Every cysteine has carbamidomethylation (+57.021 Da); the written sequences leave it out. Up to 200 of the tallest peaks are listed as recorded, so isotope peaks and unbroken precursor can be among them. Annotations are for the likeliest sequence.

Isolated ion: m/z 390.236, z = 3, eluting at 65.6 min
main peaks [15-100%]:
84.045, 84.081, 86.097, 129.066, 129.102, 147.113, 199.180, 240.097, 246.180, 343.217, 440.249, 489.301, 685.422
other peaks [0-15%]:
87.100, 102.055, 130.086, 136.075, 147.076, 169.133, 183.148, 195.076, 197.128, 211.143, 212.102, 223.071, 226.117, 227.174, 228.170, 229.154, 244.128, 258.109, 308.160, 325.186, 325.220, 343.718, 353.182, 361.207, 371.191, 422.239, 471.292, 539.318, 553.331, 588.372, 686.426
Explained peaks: 147.11 is y1 | 246.18 is y2 | 361.21 is y3 | 489.30 is y4 | 588.37 is y5 | 685.42 is y6 | 343.22 is y6^2 | 258.11 is b2 | 371.19 is b3 | 129.10 is y1-18 | 130.09 is y1-17 | 228.17 is y2-18 | 229.15 is y2-17 | 471.29 is y4-18 | 240.10 is b2-18 | 353.18 is b3-18 | 102.06 is a1 | 169.13 is int. PV-28 | 183.15 is int. LP-28 | 197.13 is int. PV | 199.18 is int. LL-28 | 211.14 is int. LP | 227.17 is int. LL | 244.13 is int. KD | 325.22 is int. PVK | 440.25 is int. PVKD | 539.32 is int. PVKDV | 84.05 is immonium E-18 | 84.08 is immonium K-17 | 86.10 is immonium L/I | 87.10 is immonium L/I 13C | 343.72 is y6^2 13C | 686.43 is y6 13C
Sequence: EQLLPVKDVK
How sure: 0.99
Chemical formula: C53H93N13O16 | Calculated monoisotopic mass: 1167.6863 Da | Explained intensity: 88% | Observed mass: 1167.686 Da | Order not fixed by the main ion series: E1-Q2

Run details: The protease used was trypsin. These spectra were measured on Q Exactive Plus.